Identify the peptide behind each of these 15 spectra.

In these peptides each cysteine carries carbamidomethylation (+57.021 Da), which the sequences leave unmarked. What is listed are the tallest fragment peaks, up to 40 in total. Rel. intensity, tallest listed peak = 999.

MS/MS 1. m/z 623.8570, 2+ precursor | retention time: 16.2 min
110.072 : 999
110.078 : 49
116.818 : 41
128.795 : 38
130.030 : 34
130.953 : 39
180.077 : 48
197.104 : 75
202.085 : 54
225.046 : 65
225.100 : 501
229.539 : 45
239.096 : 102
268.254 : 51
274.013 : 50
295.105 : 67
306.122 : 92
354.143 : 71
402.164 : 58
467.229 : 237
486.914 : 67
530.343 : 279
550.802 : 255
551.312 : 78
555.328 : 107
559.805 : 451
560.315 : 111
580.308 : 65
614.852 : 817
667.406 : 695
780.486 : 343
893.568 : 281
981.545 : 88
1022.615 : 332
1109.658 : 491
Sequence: HSELIHNLRK
Confidence: 99%
Explained peaks:
110.072 : 999 "imm. H"
110.078 : 49 "?"
116.818 : 41 "?"
128.795 : 38 "?"
130.030 : 34 "?"
130.953 : 39 "?"
180.077 : 48 "?"
197.104 : 75 "a2"
202.085 : 54 "?"
225.046 : 65 "?"
225.100 : 501 "b2"
229.539 : 45 "?"
239.096 : 102 "?"
268.254 : 51 "?"
274.013 : 50 "?"
295.105 : 67 "?"
306.122 : 92 "?"
354.143 : 71 "b3"
402.164 : 58 "?"
467.229 : 237 "b4"
486.914 : 67 "?"
530.343 : 279 "y4"
550.802 : 255 "b9(2+)"
551.312 : 78 "?"
555.328 : 107 "y9(2+)"
559.805 : 451 "?"
560.315 : 111 "?"
580.308 : 65 "b5"
614.852 : 817 "p-18(2+)"
667.406 : 695 "y5"
780.486 : 343 "y6"
893.568 : 281 "y7"
981.545 : 88 "?"
1022.615 : 332 "y8"
1109.658 : 491 "y9"

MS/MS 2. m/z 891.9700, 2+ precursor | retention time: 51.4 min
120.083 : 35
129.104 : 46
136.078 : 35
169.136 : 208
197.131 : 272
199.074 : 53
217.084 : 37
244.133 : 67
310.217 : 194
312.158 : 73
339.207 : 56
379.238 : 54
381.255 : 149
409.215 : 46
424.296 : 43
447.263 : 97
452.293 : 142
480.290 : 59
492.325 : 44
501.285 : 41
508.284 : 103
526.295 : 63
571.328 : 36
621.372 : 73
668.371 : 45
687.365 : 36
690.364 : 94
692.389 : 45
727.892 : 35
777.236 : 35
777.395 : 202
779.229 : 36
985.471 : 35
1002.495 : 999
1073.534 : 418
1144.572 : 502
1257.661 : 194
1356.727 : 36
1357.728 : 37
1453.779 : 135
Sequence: ESLPVIAAPSMWTRPQ
Confidence: 99%
Explained peaks:
120.083 : 35 "?"
129.104 : 46 "?"
136.078 : 35 "?"
169.136 : 208 "internal PV-28"
197.131 : 272 "internal PV"
199.074 : 53 "b2-18"
217.084 : 37 "b2"
244.133 : 67 "y2"
310.217 : 194 "internal LPV"
312.158 : 73 "b3-18"
339.207 : 56 "?"
379.238 : 54 "?"
381.255 : 149 "internal PVIA"
409.215 : 46 "b4-18"
424.296 : 43 "?"
447.263 : 97 "?"
452.293 : 142 "internal PVIAA"
480.290 : 59 "?"
492.325 : 44 "?"
501.285 : 41 "y4"
508.284 : 103 "b5-18"
526.295 : 63 "b5"
571.328 : 36 "?"
621.372 : 73 "b6-18"
668.371 : 45 "?"
687.365 : 36 "y5"
690.364 : 94 "?"
692.389 : 45 "?"
727.892 : 35 "?"
777.236 : 35 "?"
777.395 : 202 "?"
779.229 : 36 "?"
985.471 : 35 "y8-17"
1002.495 : 999 "y8"
1073.534 : 418 "y9"
1144.572 : 502 "y10"
1257.661 : 194 "y11"
1356.727 : 36 "y12"
1357.728 : 37 "y12 iso1"
1453.779 : 135 "y13"

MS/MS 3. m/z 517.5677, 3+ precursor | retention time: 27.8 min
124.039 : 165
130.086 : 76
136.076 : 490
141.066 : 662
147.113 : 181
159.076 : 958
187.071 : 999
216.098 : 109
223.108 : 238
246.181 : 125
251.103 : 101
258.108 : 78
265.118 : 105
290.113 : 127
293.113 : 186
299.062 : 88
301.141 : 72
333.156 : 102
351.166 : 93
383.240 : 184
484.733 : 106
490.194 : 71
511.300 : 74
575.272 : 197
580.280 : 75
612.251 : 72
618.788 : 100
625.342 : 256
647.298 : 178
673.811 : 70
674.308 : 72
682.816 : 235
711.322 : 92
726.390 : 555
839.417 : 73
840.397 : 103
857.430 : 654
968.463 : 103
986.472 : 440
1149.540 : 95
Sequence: GEAGSYEMTNQHVK
Confidence: 99%
Explained peaks:
124.039 : 165 "?"
130.086 : 76 "y1-17"
136.076 : 490 "imm. Y"
141.066 : 662 "?"
147.113 : 181 "y1"
159.076 : 958 "a2"
187.071 : 999 "b2"
216.098 : 109 "internal TN"
223.108 : 238 "internal SY-28"
246.181 : 125 "y2"
251.103 : 101 "internal SY"
258.108 : 78 "b3"
265.118 : 105 "internal YE-28"
290.113 : 127 "?"
293.113 : 186 "internal YE"
299.062 : 88 "?"
301.141 : 72 "?"
333.156 : 102 "?"
351.166 : 93 "?"
383.240 : 184 "y3"
484.733 : 106 "y8-18(2+)"
490.194 : 71 "?"
511.300 : 74 "y4"
575.272 : 197 "y9(2+)"
580.280 : 75 "?"
612.251 : 72 "?"
618.788 : 100 "y10(2+)"
625.342 : 256 "y5"
647.298 : 178 "y11(2+)"
673.811 : 70 "y12-18(2+)"
674.308 : 72 "y12-17(2+)"
682.816 : 235 "y12(2+)"
711.322 : 92 "?"
726.390 : 555 "y6"
839.417 : 73 "y7-18"
840.397 : 103 "y7-17"
857.430 : 654 "y7"
968.463 : 103 "y8-18"
986.472 : 440 "y8"
1149.540 : 95 "y9"

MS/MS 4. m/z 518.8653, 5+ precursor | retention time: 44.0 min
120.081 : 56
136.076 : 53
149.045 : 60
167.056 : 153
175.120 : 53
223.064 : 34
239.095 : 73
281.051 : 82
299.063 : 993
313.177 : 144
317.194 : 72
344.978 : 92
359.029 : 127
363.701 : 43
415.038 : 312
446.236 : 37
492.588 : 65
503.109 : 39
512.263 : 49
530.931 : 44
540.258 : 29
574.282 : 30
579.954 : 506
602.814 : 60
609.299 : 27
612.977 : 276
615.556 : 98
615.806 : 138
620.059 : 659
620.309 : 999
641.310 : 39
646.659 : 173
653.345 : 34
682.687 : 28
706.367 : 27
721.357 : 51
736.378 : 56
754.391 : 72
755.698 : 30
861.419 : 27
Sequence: IGRYYTVFDRDNNRVGFAEAAR
Confidence: 90%
Explained peaks:
120.081 : 56 "imm. F"
136.076 : 53 "imm. Y"
149.045 : 60 "?"
167.056 : 153 "?"
175.120 : 53 "y1"
223.064 : 34 "?"
239.095 : 73 "?"
281.051 : 82 "?"
299.063 : 993 "?"
313.177 : 144 "?"
317.194 : 72 "y3"
344.978 : 92 "?"
359.029 : 127 "?"
363.701 : 43 "?"
415.038 : 312 "?"
446.236 : 37 "y4"
492.588 : 65 "y13(3+)"
503.109 : 39 "?"
512.263 : 49 "?"
530.931 : 44 "y14(3+)"
540.258 : 29 "internal GRYY"
574.282 : 30 "?"
579.954 : 506 "y15(3+)"
602.814 : 60 "y11(2+)"
609.299 : 27 "?"
612.977 : 276 "y16(3+)"
615.556 : 98 "?"
615.806 : 138 "?"
620.059 : 659 "?"
620.309 : 999 "?"
641.310 : 39 "?"
646.659 : 173 "y17(3+)"
653.345 : 34 "b5"
682.687 : 28 "?"
706.367 : 27 "?"
721.357 : 51 "?"
736.378 : 56 "b6-18"
754.391 : 72 "b6"
755.698 : 30 "?"
861.419 : 27 "?"

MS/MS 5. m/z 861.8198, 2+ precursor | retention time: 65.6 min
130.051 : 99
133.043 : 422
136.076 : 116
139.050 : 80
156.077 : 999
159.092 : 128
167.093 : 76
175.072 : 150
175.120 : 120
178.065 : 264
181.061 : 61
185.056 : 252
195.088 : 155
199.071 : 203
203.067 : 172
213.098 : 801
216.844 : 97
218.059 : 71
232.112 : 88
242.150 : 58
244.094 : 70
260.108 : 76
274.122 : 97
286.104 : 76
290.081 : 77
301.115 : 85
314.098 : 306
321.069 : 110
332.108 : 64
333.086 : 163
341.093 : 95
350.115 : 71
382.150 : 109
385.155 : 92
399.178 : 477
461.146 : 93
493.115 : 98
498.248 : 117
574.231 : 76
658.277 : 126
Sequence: DSECCGDQLCVWGH
Confidence: 99%
Explained peaks:
130.051 : 99 "?"
133.043 : 422 "imm. C(cam)"
136.076 : 116 "?"
139.050 : 80 "?"
156.077 : 999 "y1"
159.092 : 128 "imm. W"
167.093 : 76 "?"
175.072 : 150 "a2"
175.120 : 120 "?"
178.065 : 264 "?"
181.061 : 61 "?"
185.056 : 252 "b2-18"
195.088 : 155 "y2-18"
199.071 : 203 "?"
203.067 : 172 "b2"
213.098 : 801 "y2"
216.844 : 97 "?"
218.059 : 71 "internal CG"
232.112 : 88 "internal CV-28"
242.150 : 58 "internal QL"
244.094 : 70 "internal DQ"
260.108 : 76 "internal CV"
274.122 : 97 "internal LC"
286.104 : 76 "?"
290.081 : 77 "internal EC"
301.115 : 85 "internal GDQ"
314.098 : 306 "b3-18"
321.069 : 110 "internal CC"
332.108 : 64 "b3"
333.086 : 163 "internal CGD"
341.093 : 95 "?"
350.115 : 71 "?"
382.150 : 109 "?"
385.155 : 92 "?"
399.178 : 477 "y3"
461.146 : 93 "internal CGDQ"
493.115 : 98 "internal CCGD"
498.248 : 117 "y4"
574.231 : 76 "?"
658.277 : 126 "y5"

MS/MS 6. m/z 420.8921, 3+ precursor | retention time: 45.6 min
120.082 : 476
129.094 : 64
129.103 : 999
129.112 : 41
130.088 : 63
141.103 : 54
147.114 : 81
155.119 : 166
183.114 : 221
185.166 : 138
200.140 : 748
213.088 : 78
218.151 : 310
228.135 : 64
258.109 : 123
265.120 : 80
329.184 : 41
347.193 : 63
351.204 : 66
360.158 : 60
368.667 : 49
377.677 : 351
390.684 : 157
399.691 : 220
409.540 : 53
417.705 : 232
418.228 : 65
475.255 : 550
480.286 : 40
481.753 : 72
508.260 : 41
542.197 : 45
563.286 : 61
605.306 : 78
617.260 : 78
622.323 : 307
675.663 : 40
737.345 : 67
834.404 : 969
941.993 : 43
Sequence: NLAKPDFGAEAK
Confidence: 99%
Explained peaks:
120.082 : 476 "imm. F"
129.094 : 64 "?"
129.103 : 999 "y1-18"
129.112 : 41 "?"
130.088 : 63 "y1-17"
141.103 : 54 "?"
147.114 : 81 "y1"
155.119 : 166 "?"
183.114 : 221 "?"
185.166 : 138 "?"
200.140 : 748 "a2"
213.088 : 78 "internal PD"
218.151 : 310 "y2"
228.135 : 64 "b2"
258.109 : 123 "internal GAE"
265.120 : 80 "?"
329.184 : 41 "y3-18"
347.193 : 63 "y3"
351.204 : 66 "?"
360.158 : 60 "internal PDF"
368.667 : 49 "?"
377.677 : 351 "?"
390.684 : 157 "?"
399.691 : 220 "?"
409.540 : 53 "?"
417.705 : 232 "y8(2+)"
418.228 : 65 "y4"
475.255 : 550 "y5"
480.286 : 40 "?"
481.753 : 72 "y9(2+)"
508.260 : 41 "?"
542.197 : 45 "?"
563.286 : 61 "?"
605.306 : 78 "?"
617.260 : 78 "internal PDFGAE"
622.323 : 307 "y6"
675.663 : 40 "?"
737.345 : 67 "y7"
834.404 : 969 "y8"
941.993 : 43 "?"

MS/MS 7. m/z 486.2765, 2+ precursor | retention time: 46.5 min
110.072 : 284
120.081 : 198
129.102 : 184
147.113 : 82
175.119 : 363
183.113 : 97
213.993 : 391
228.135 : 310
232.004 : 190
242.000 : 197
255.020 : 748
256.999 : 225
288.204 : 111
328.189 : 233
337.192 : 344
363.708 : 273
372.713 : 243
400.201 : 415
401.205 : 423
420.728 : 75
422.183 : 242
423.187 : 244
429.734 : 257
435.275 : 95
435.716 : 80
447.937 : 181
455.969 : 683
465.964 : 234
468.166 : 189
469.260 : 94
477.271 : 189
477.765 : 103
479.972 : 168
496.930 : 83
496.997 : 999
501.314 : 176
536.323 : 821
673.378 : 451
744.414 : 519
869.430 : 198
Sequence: LNAHTFLR
Confidence: 99%
Explained peaks:
110.072 : 284 "imm. H"
120.081 : 198 "imm. F"
129.102 : 184 "?"
147.113 : 82 "?"
175.119 : 363 "y1"
183.113 : 97 "?"
213.993 : 391 "?"
228.135 : 310 "b2"
232.004 : 190 "?"
242.000 : 197 "?"
255.020 : 748 "?"
256.999 : 225 "?"
288.204 : 111 "y2"
328.189 : 233 "y5-18(2+)"
337.192 : 344 "y5(2+)"
363.708 : 273 "y6-18(2+)"
372.713 : 243 "y6(2+)"
400.201 : 415 "?"
401.205 : 423 "?"
420.728 : 75 "y7-18(2+)"
422.183 : 242 "?"
423.187 : 244 "?"
429.734 : 257 "y7(2+)"
435.275 : 95 "y3"
435.716 : 80 "?"
447.937 : 181 "?"
455.969 : 683 "?"
465.964 : 234 "?"
468.166 : 189 "?"
469.260 : 94 "?"
477.271 : 189 "p-18(2+)"
477.765 : 103 "p-17(2+)"
479.972 : 168 "?"
496.930 : 83 "?"
496.997 : 999 "?"
501.314 : 176 "?"
536.323 : 821 "y4"
673.378 : 451 "y5"
744.414 : 519 "y6"
869.430 : 198 "?"

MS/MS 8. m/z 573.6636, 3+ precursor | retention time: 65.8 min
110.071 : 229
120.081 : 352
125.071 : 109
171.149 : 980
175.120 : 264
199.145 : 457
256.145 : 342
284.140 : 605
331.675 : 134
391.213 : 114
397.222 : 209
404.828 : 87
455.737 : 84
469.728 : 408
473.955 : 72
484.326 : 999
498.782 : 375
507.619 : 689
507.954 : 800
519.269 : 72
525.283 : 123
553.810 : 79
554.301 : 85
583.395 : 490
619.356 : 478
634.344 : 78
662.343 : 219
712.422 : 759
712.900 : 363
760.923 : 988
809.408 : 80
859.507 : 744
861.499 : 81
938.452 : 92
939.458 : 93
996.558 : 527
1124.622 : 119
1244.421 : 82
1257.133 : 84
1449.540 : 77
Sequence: VVPWLQHFEVPVLR
Confidence: 99%
Explained peaks:
110.071 : 229 "imm. H"
120.081 : 352 "imm. F"
125.071 : 109 "?"
171.149 : 980 "a2"
175.120 : 264 "y1"
199.145 : 457 "b2"
256.145 : 342 "internal PW-28"
284.140 : 605 "internal PW"
331.675 : 134 "?"
391.213 : 114 "?"
397.222 : 209 "internal PWL"
404.828 : 87 "?"
455.737 : 84 "?"
469.728 : 408 "?"
473.955 : 72 "?"
484.326 : 999 "y4"
498.782 : 375 "y8(2+)"
507.619 : 689 "y12(3+)"
507.954 : 800 "y12(3+) iso1"
519.269 : 72 "?"
525.283 : 123 "internal PWLQ"
553.810 : 79 "y9-18(2+)"
554.301 : 85 "y9-17(2+)"
583.395 : 490 "y5"
619.356 : 478 "y10(2+)"
634.344 : 78 "?"
662.343 : 219 "internal PWLQH"
712.422 : 759 "y6"
712.900 : 363 "?"
760.923 : 988 "y12(2+)"
809.408 : 80 "internal PWLQHF"
859.507 : 744 "y7"
861.499 : 81 "?"
938.452 : 92 "?"
939.458 : 93 "?"
996.558 : 527 "y8"
1124.622 : 119 "y9"
1244.421 : 82 "?"
1257.133 : 84 "?"
1449.540 : 77 "?"

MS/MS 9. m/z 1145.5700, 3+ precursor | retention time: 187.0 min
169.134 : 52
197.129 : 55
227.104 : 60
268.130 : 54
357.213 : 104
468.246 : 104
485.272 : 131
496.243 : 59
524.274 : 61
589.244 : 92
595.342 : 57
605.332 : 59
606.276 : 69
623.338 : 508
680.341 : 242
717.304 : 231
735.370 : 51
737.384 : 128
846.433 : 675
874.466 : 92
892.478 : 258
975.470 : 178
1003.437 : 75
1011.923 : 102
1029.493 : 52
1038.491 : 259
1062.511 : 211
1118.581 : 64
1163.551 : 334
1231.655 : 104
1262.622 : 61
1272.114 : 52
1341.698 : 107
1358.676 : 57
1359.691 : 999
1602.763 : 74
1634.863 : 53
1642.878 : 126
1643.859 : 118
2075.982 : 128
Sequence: TPEPVVPTAPELQPSTSTDQPVTSEPTSQ(+0.98)VTRG
Confidence: 90%
Explained peaks:
169.134 : 52 "internal PV-28"
197.129 : 55 "internal PV"
227.104 : 60 "internal PE"
268.130 : 54 "?"
357.213 : 104 "?"
468.246 : 104 "internal PELQ"
485.272 : 131 "?"
496.243 : 59 "internal PTAPE"
524.274 : 61 "b5"
589.244 : 92 "internal PSTSTD"
595.342 : 57 "a6"
605.332 : 59 "b6-18"
606.276 : 69 "?"
623.338 : 508 "b6"
680.341 : 242 "y13(2+)"
717.304 : 231 "?"
735.370 : 51 "y14-18(2+)"
737.384 : 128 "?"
846.433 : 675 "y8"
874.466 : 92 "b9-18"
892.478 : 258 "b9"
975.470 : 178 "y9"
1003.437 : 75 "?"
1011.923 : 102 "?"
1029.493 : 52 "y20-18(2+)"
1038.491 : 259 "y20(2+)"
1062.511 : 211 "y10"
1118.581 : 64 "b11"
1163.551 : 334 "y11"
1231.655 : 104 "b12"
1262.622 : 61 "y12"
1272.114 : 52 "y24(2+)"
1341.698 : 107 "b13-18"
1358.676 : 57 "?"
1359.691 : 999 "b13"
1602.763 : 74 "y15"
1634.863 : 53 "?"
1642.878 : 126 "?"
1643.859 : 118 "?"
2075.982 : 128 "b20"

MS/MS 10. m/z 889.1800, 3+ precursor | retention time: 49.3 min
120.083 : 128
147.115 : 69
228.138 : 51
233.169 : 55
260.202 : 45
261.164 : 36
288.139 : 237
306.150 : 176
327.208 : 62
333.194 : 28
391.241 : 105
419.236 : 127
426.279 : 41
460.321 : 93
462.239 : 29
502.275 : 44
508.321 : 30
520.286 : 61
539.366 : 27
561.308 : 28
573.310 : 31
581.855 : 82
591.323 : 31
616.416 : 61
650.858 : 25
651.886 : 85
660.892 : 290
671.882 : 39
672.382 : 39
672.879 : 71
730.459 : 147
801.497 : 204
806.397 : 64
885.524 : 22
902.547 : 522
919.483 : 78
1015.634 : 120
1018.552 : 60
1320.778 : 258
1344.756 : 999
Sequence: VEALIHAAGKAKRASFITANGVSLLK
Confidence: 90%
Explained peaks:
120.083 : 128 "imm. F"
147.115 : 69 "y1"
228.138 : 51 "?"
233.169 : 55 "internal FI-28"
260.202 : 45 "y2"
261.164 : 36 "internal FI"
288.139 : 237 "internal ASF-18"
306.150 : 176 "internal ASF"
327.208 : 62 "?"
333.194 : 28 "?"
391.241 : 105 "?"
419.236 : 127 "internal ASFI"
426.279 : 41 "?"
460.321 : 93 "y4"
462.239 : 29 "?"
502.275 : 44 "?"
508.321 : 30 "y10(2+)"
520.286 : 61 "?"
539.366 : 27 "?"
561.308 : 28 "?"
573.310 : 31 "?"
581.855 : 82 "y11(2+)"
591.323 : 31 "?"
616.416 : 61 "y6"
650.858 : 25 "?"
651.886 : 85 "y13-18(2+)"
660.892 : 290 "y13(2+)"
671.882 : 39 "?"
672.382 : 39 "?"
672.879 : 71 "?"
730.459 : 147 "y7"
801.497 : 204 "y8"
806.397 : 64 "?"
885.524 : 22 "y9-17"
902.547 : 522 "y9"
919.483 : 78 "?"
1015.634 : 120 "y10"
1018.552 : 60 "?"
1320.778 : 258 "y13"
1344.756 : 999 "?"

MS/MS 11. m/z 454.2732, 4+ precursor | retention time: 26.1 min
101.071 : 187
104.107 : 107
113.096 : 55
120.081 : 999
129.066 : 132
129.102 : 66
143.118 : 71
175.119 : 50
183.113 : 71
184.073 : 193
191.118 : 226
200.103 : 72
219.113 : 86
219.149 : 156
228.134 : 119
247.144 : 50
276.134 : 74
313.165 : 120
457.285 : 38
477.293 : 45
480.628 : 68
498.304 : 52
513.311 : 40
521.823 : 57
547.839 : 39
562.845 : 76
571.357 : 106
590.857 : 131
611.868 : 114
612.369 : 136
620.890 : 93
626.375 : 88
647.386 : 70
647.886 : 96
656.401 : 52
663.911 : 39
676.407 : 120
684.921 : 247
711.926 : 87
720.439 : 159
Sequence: GAVFAGAVVAAVRWRRK
Confidence: 99%
Explained peaks:
101.071 : 187 "a2"
104.107 : 107 "?"
113.096 : 55 "?"
120.081 : 999 "imm. F"
129.066 : 132 "b2"
129.102 : 66 "y1-18"
143.118 : 71 "?"
175.119 : 50 "?"
183.113 : 71 "?"
184.073 : 193 "?"
191.118 : 226 "internal FA-28"
200.103 : 72 "internal AGA"
219.113 : 86 "internal FA"
219.149 : 156 "internal VF-28"
228.134 : 119 "b3"
247.144 : 50 "internal VF"
276.134 : 74 "internal FAG"
313.165 : 120 "?"
457.285 : 38 "?"
477.293 : 45 "?"
480.628 : 68 "y13(3+)"
498.304 : 52 "?"
513.311 : 40 "y8-17(2+)"
521.823 : 57 "y8(2+)"
547.839 : 39 "?"
562.845 : 76 "y9-17(2+)"
571.357 : 106 "y9(2+)"
590.857 : 131 "?"
611.868 : 114 "?"
612.369 : 136 "?"
620.890 : 93 "y10(2+)"
626.375 : 88 "?"
647.386 : 70 "?"
647.886 : 96 "?"
656.401 : 52 "?"
663.911 : 39 "?"
676.407 : 120 "y12-17(2+)"
684.921 : 247 "y12(2+)"
711.926 : 87 "y13-17(2+)"
720.439 : 159 "y13(2+)"

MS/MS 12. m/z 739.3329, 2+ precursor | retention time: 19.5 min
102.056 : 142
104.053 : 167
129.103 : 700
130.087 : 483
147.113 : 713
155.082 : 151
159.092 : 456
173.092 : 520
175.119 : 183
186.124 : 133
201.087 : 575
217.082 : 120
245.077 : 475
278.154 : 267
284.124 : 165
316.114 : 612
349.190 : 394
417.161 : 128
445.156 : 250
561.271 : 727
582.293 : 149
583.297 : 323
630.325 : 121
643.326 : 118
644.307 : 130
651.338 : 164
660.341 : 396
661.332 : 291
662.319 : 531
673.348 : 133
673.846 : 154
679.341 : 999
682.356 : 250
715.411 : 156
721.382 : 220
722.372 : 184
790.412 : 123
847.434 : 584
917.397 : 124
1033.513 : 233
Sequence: AEDEWGKTPDAMK
Confidence: 99%
Explained peaks:
102.056 : 142 "imm. E"
104.053 : 167 "imm. M"
129.103 : 700 "y1-18"
130.087 : 483 "y1-17"
147.113 : 713 "y1"
155.082 : 151 "?"
159.092 : 456 "imm. W"
173.092 : 520 "a2"
175.119 : 183 "?"
186.124 : 133 "internal GK"
201.087 : 575 "b2"
217.082 : 120 "internal ED-28"
245.077 : 475 "internal ED"
278.154 : 267 "y2"
284.124 : 165 "internal PDA"
316.114 : 612 "b3"
349.190 : 394 "y3"
417.161 : 128 "a4"
445.156 : 250 "b4"
561.271 : 727 "y5"
582.293 : 149 "?"
583.297 : 323 "?"
630.325 : 121 "?"
643.326 : 118 "?"
644.307 : 130 "y6-18"
651.338 : 164 "?"
660.341 : 396 "?"
661.332 : 291 "?"
662.319 : 531 "y6"
673.348 : 133 "?"
673.846 : 154 "?"
679.341 : 999 "?"
682.356 : 250 "?"
715.411 : 156 "?"
721.382 : 220 "?"
722.372 : 184 "?"
790.412 : 123 "y7"
847.434 : 584 "y8"
917.397 : 124 "b8"
1033.513 : 233 "y9"

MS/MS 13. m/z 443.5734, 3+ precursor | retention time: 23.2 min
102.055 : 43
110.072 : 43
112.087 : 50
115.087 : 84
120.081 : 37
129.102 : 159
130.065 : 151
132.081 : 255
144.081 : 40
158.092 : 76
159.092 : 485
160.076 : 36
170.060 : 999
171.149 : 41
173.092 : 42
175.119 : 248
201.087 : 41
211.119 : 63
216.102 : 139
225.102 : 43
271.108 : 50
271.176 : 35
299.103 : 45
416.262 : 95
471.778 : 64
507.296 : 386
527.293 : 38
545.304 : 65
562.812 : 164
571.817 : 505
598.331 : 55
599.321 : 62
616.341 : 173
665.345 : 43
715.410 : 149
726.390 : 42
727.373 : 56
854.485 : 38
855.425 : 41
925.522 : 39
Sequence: WEAARVAEQLR
Confidence: 99%
Explained peaks:
102.055 : 43 "imm. E"
110.072 : 43 "?"
112.087 : 50 "imm. R-17"
115.087 : 84 "?"
120.081 : 37 "?"
129.102 : 159 "?"
130.065 : 151 "?"
132.081 : 255 "?"
144.081 : 40 "?"
158.092 : 76 "y1-17"
159.092 : 485 "imm. W"
160.076 : 36 "?"
170.060 : 999 "?"
171.149 : 41 "?"
173.092 : 42 "internal EA-28"
175.119 : 248 "y1"
201.087 : 41 "internal EA"
211.119 : 63 "?"
216.102 : 139 "?"
225.102 : 43 "?"
271.108 : 50 "?"
271.176 : 35 "y2-17"
299.103 : 45 "?"
416.262 : 95 "y3"
471.778 : 64 "y8(2+)"
507.296 : 386 "y9(2+)"
527.293 : 38 "y4-18"
545.304 : 65 "y4"
562.812 : 164 "y10-18(2+)"
571.817 : 505 "y10(2+)"
598.331 : 55 "y5-18"
599.321 : 62 "y5-17"
616.341 : 173 "y5"
665.345 : 43 "?"
715.410 : 149 "y6"
726.390 : 42 "?"
727.373 : 56 "?"
854.485 : 38 "y7-17"
855.425 : 41 "?"
925.522 : 39 "y8-17"

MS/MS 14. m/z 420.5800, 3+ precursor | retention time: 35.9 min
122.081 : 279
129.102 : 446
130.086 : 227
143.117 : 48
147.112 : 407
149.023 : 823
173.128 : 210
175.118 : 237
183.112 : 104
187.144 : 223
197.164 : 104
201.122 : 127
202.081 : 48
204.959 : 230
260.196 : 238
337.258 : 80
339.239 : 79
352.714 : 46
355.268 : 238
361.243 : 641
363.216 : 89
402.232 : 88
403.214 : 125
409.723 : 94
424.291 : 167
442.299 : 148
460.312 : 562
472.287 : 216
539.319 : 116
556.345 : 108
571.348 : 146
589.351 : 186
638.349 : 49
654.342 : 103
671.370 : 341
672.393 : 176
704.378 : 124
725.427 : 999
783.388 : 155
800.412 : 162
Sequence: KLLSNDEVTIK
Confidence: 90%
Explained peaks:
122.081 : 279 "?"
129.102 : 446 "y1-18"
130.086 : 227 "y1-17"
143.117 : 48 "?"
147.112 : 407 "y1"
149.023 : 823 "?"
173.128 : 210 "internal LS-28"
175.118 : 237 "?"
183.112 : 104 "internal LS-18"
187.144 : 223 "?"
197.164 : 104 "?"
201.122 : 127 "internal LS"
202.081 : 48 "internal SN"
204.959 : 230 "?"
260.196 : 238 "y2"
337.258 : 80 "b3-18"
339.239 : 79 "?"
352.714 : 46 "?"
355.268 : 238 "b3"
361.243 : 641 "y3"
363.216 : 89 "?"
402.232 : 88 "?"
403.214 : 125 "?"
409.723 : 94 "?"
424.291 : 167 "b4-18"
442.299 : 148 "b4"
460.312 : 562 "y4"
472.287 : 216 "?"
539.319 : 116 "b5-17"
556.345 : 108 "b5"
571.348 : 146 "y5-18"
589.351 : 186 "y5"
638.349 : 49 "?"
654.342 : 103 "b6-17"
671.370 : 341 "b6"
672.393 : 176 "?"
704.378 : 124 "y6"
725.427 : 999 "?"
783.388 : 155 "b7-17"
800.412 : 162 "b7"

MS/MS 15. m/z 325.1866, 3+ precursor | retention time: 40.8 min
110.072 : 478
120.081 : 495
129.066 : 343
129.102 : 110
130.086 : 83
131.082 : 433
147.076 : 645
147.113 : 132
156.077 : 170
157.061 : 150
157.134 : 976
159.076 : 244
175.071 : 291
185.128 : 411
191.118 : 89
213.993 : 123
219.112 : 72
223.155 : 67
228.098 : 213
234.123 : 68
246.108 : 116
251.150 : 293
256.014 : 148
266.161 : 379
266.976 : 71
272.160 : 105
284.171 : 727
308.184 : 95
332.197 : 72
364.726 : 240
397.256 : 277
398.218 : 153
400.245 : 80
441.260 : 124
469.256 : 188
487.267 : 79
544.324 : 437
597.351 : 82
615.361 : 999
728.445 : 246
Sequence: SSALAFLHK
Confidence: 99%
Explained peaks:
110.072 : 478 "imm. H"
120.081 : 495 "imm. F"
129.066 : 343 "?"
129.102 : 110 "y1-18"
130.086 : 83 "y1-17"
131.082 : 433 "internal SA-28"
147.076 : 645 "a2"
147.113 : 132 "y1"
156.077 : 170 "?"
157.061 : 150 "b2-18"
157.134 : 976 "internal AL-28"
159.076 : 244 "internal SA"
175.071 : 291 "b2"
185.128 : 411 "internal AL"
191.118 : 89 "internal AF-28"
213.993 : 123 "?"
219.112 : 72 "internal AF"
223.155 : 67 "internal LH-28"
228.098 : 213 "b3-18"
234.123 : 68 "?"
246.108 : 116 "b3"
251.150 : 293 "internal LH"
256.014 : 148 "?"
266.161 : 379 "y2-18"
266.976 : 71 "?"
272.160 : 105 "internal SAL"
284.171 : 727 "y2"
308.184 : 95 "y5(2+)"
332.197 : 72 "internal LAF"
364.726 : 240 "y6(2+)"
397.256 : 277 "y3"
398.218 : 153 "internal FLH"
400.245 : 80 "y7(2+)"
441.260 : 124 "?"
469.256 : 188 "internal AFLH"
487.267 : 79 "?"
544.324 : 437 "y4"
597.351 : 82 "?"
615.361 : 999 "y5"
728.445 : 246 "y6"

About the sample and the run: Sample: Homo sapiens. Ions fragmented via HCD.